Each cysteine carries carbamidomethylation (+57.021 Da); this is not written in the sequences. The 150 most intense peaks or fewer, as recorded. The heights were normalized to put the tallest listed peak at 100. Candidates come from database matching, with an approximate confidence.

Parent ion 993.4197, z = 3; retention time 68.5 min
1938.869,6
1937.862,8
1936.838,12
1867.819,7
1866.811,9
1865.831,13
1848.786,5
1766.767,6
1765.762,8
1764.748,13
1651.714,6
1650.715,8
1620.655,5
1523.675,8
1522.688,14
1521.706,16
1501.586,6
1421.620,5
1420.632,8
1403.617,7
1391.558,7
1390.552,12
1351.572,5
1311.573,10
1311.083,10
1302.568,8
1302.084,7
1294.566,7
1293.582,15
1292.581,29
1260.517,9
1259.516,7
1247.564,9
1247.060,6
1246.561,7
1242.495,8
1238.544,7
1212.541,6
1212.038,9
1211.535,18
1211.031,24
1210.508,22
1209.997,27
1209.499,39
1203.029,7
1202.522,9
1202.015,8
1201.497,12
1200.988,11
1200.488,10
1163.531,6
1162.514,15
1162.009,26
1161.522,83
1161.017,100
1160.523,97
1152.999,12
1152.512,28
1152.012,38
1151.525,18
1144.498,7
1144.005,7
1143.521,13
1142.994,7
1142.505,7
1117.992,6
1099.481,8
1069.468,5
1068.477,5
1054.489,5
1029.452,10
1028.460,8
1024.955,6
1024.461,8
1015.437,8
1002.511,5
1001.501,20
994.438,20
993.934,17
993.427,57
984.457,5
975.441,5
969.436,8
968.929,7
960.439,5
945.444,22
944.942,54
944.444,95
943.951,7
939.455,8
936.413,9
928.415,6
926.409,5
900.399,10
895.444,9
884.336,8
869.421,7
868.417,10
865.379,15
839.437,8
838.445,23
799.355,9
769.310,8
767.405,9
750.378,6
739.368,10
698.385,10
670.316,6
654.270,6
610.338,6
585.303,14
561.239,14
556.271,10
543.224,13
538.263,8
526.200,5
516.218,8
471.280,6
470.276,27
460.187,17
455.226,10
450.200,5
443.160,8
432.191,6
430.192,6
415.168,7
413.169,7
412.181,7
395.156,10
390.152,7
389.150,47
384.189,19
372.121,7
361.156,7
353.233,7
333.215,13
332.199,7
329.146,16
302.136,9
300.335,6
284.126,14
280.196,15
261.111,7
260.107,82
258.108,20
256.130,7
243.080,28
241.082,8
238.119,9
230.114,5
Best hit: MQEATPSAQATNETQMCYAS(ph)LDHSVK
Estimated probability: 0.99
Chemical formula: C118H189N34O48PS3
Calculated mass: 2977.2293 Da
Mass error: +2.7 ppm
Bond coverage: 14 of 25
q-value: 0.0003
Species: Homo sapiens
Measured neutral mass: 2977.237 Da
Order taken from the database: M1-Q2, P6-A10, T11-Q15, S24-K26
Fragment ions: 230.114 is internal TQ | 238.119 is internal PSA-H2O | 243.080 is b2-NH3 | 256.130 is internal PSA | 258.108 is internal QE | 260.107 is b2 | 261.111 is b2 13C | 284.126 is internal EAT-H2O | 302.136 is internal EAT | 329.146 is internal QEA | 333.215 is y3 | 361.156 is a3 | 372.121 is b3-NH3 | 384.189 is internal PSAQ | 389.150 is b3 | 390.152 is b3 13C | 430.192 is internal QEAT | 432.191 is a4 | 443.160 is b4-NH3 | 455.226 is internal PSAQA | 460.187 is b4 | 470.276 is y4 | 471.280 is y4 13C | 543.224 is b5-H2O | 556.271 is internal PSAQAT | 561.239 is b5 | 585.303 is y5 | 698.385 is y6 | 767.405 is y7-H3PO4 | 838.445 is y8-H3PO4 | 865.379 is y7 | 926.409 is b9-H2O | 936.413 is y8 | 968.929 is y17-H3PO4 2+ | 969.436 is y17-H3PO4 2+ 13C | 1001.501 is y9-H3PO4 | 1002.511 is y9-H3PO4 13C | 1015.437 is b10 | 1068.477 is y19-H3PO4 2+ | 1099.481 is y9 | 1160.523 is y21-H3PO4 2+ | 1161.017 is y21-H3PO4 2+ 13C | 1161.522 is y21-H3PO4 2+ 13C2 | 1200.488 is y21-H2O 2+ | 1200.988 is y21-H2O 2+ 13C | 1201.497 is y21-H2O 2+ 13C2 | 1209.499 is y21 2+ | 1209.997 is y21 2+ 13C | 1210.508 is y21 2+ 13C2 | 1211.031 is y22-H3PO4 2+ | 1211.535 is y22-H3PO4 2+ 13C | 1212.038 is y22-H3PO4 2+ 13C2 | 1212.541 is y22-H3PO4 2+ 13C3 | 1242.495 is y10-NH3 | 1246.561 is y23-H3PO4 2+ | 1247.060 is y23-H3PO4 2+ 13C | 1247.564 is y23-H3PO4 2+ 13C2 | 1259.516 is y10 | 1260.517 is y10 13C | 1292.581 is y11-H3PO4 | 1293.582 is y11-H3PO4 13C | 1311.083 is y24-H3PO4 2+ | 1351.572 is y24-NH3 2+ | 1390.552 is y11 | 1391.558 is y11 13C | 1420.632 is y12-H3PO4 | 1501.586 is y12-NH3 | 1521.706 is y13-H3PO4 | 1650.715 is y14-H3PO4 | 1651.714 is y14-H3PO4 13C | 1764.748 is y15-H3PO4 | 1765.762 is y15-H3PO4 13C | 1766.767 is y15-H3PO4 13C2 | 1865.831 is y16-H3PO4 | 1936.838 is y17-H3PO4

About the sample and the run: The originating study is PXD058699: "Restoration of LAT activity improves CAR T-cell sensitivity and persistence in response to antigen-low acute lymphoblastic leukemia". The sample was taken from Homo sapiens. SDS/TCEP lysis, SP3 digestion with Lys-C/trypsin, TiO2 then Fe-NTA phosphopeptide enrichment, high-pH C18 fractionation into 12 concatenated fractions; SILAC (light/medium/heavy) analysed on Q Exactive HF-X. Sample conditions: strain: Jurkat (CD22BBz CAR clone) co-incubated with NALM6; material: cells; time: 15 min co-incubation; extract: phosphopeptides (TiO2 and Fe-NTA enrichment); fraction: high pH fraction 6. The peptides come from proteins digested with trypsin. Spectra were acquired by HCD fragmentation; the instrument was Q Exactive HF-X.